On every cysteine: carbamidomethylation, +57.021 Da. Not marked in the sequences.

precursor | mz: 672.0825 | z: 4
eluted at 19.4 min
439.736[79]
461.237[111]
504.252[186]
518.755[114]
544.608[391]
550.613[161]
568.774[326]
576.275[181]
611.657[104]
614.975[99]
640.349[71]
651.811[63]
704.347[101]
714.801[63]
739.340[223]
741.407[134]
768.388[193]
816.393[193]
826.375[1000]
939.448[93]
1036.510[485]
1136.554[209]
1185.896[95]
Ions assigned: 576.275 (y5); 739.340 (y6 +Y); 826.375 (y7 +S); 939.448 (y8 +L); 1036.510 (y9 +P); 518.755 (y9 2+); 640.349 (b6); 741.407 (b7 +T); 439.736 (b8 2+ +H); 504.252 (b9 2+ +E); 1136.554 (b10 +E); 568.774 (b10 2+); 704.347 (b13 2+ +PSS); 768.388 (b14 2+ +K); 550.613 (b15 3+ +N); 651.811 (b12-H2O 2+); 816.393 (b15-H2O 2+)
Peptide: RANQGLTHEEPSSKNPLSYDTQGR (almost certain)
PTMs: none; Chemical formula: C111H177N37O41; Monoisotopic mass: 2684.2903 Da; Share of listed intensity explained: 82%; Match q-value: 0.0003

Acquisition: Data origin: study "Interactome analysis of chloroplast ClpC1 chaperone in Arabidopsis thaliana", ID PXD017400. Species sampled: Arabidopsis thaliana. Sample conditions: material: rosette leaf, StrepTactin affinity eluate. The proteins had been digested by trypsin. Mass spectrometer used: Q Exactive.